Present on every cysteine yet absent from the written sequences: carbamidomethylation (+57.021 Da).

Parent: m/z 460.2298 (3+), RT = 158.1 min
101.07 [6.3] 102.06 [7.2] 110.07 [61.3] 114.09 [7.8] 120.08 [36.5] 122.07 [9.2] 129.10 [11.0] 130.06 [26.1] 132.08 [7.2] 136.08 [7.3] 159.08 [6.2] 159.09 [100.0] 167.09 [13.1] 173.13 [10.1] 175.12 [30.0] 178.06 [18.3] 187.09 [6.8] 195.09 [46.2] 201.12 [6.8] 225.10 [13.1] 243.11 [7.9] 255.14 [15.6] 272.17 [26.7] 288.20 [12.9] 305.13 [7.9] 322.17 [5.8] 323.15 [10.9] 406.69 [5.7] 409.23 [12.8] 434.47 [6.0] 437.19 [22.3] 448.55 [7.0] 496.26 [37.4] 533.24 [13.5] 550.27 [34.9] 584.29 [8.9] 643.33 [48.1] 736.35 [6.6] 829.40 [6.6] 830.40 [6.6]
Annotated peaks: 175.12 (y1 +R), 272.17 (y2 +P), 409.23 (y3 +H), 496.26 (y4 +S), 643.33 (y5 +F), 322.17 (y5(2+)), 829.40 (y6 +W), 195.09 (b2 +GH), 323.15 (b3 +Q), 437.19 (b4 +N), 550.27 (b5 +L), 736.35 (b6 +W), 255.14 (y2-NH3), 406.69 (y6-NH3(2+)), 584.29 (y9-NH3(2+)), 305.13 (b3-H2O), 533.24 (b5-NH3), 167.09 (a2), 225.10 (internal-SH), 243.11 (internal-QN), 101.07 (imm(Q)), 110.07 (imm(H)), 120.08 (imm(F)), 159.09 (imm(W)), 830.40 (y6 isotope)
Candidates, best first: {"GHQNLWFSHPR": "99%"}
Mods: none; Chemical formula: C63H87N21O15; Calculated monoisotopic mass: 1377.6691 Da; Precursor mass error: -1.1 ppm; Intensity explained: 80%; Bond coverage: 9 of 10; Organism: Brugia malayi; Precursor neutral mass: 1377.668 Da

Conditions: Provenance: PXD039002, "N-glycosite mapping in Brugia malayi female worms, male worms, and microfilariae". Taxon: Brugia malayi. Conditions of this sample: material: whole worms; time: adult male; treatment: PNGase F deglycosylation in 18O water; extract: total tryptic peptides (no enrichment). enzyme=trypsin. The spectra were recorded on Q Exactive.